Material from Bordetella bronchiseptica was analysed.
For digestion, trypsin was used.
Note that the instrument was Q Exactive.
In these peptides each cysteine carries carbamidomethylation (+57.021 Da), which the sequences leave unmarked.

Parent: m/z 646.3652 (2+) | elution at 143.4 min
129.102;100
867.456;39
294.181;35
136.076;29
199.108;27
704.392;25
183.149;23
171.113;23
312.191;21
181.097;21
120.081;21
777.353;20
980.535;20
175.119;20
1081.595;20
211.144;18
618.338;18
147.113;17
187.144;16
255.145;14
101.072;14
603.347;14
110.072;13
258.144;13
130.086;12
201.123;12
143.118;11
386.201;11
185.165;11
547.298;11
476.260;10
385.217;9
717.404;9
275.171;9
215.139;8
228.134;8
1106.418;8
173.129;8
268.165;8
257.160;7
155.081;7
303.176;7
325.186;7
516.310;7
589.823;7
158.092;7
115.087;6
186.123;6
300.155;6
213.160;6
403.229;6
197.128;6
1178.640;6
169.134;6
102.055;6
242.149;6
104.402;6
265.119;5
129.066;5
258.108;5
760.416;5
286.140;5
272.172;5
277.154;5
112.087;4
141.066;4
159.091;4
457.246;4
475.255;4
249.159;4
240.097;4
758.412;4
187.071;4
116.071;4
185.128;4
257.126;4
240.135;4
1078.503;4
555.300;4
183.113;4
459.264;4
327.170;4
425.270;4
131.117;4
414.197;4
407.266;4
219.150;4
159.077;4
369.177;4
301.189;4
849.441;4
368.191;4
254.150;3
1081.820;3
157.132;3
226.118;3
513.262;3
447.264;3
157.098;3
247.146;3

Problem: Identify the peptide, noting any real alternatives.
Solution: LPTLYTSLQQK, probability 99%

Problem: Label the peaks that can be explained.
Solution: 101.072 = imm(Q), 129.102 = y1-H2O, 130.086 = y1-NH3, 136.076 = imm(Y), 147.113 = y1, 183.149 = a2, 211.144 = b2, 257.160 = y2-H2O, 258.144 = y2-NH3, 275.171 = y2, 294.181 = b3-H2O, 312.191 = b3, 385.217 = y3-H2O, 386.201 = y3-NH3, 403.229 = y3, 407.266 = b4-H2O, 425.270 = b4, 475.255 = internal PTLY, 516.310 = y4, 589.823 = y10^2, 603.347 = y5, 704.392 = y6, 758.412 = b7-H2O, 849.441 = y7-H2O, 867.456 = y7, 980.535 = y8, 1081.595 = y9, 1178.640 = y10
Likely also present: ADLNVPFDDAGR, charge 2, m/z 645.31; its peaks: 175.119 = y1, 187.071 = b2, 300.155 = b3, 303.176 = y3, 414.197 = b4, 513.262 = b5, 777.353 = y7